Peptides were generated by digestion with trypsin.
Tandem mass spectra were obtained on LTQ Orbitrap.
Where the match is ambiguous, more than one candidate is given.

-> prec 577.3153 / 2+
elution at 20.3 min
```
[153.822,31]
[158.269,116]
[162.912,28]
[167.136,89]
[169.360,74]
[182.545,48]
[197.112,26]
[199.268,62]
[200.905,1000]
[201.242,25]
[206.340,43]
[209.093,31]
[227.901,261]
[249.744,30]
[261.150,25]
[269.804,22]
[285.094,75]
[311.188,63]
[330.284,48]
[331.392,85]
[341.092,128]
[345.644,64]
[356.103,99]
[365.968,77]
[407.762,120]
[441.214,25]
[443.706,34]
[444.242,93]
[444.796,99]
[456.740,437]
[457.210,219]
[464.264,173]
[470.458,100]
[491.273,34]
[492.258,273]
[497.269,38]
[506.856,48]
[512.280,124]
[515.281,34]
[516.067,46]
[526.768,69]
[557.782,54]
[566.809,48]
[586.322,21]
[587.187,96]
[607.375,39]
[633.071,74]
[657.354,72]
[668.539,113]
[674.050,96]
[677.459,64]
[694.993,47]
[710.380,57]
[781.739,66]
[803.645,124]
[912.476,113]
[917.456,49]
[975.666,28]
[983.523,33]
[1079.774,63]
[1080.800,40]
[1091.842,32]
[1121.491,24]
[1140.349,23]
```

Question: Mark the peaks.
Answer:
mz,ion
444.242,y_4
515.281,y_5 +A
586.322,y_6 +A
657.354,y_7 +A
912.476,y_10 +PSA
456.740,y_10^2+
983.523,y_11 +A
492.258,y_11^2+
497.269,b_6
710.380,b_9 +AAA

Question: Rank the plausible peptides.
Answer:
  AVAPSAAAAPAEK, probability 99%

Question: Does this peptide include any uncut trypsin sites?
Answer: There are none.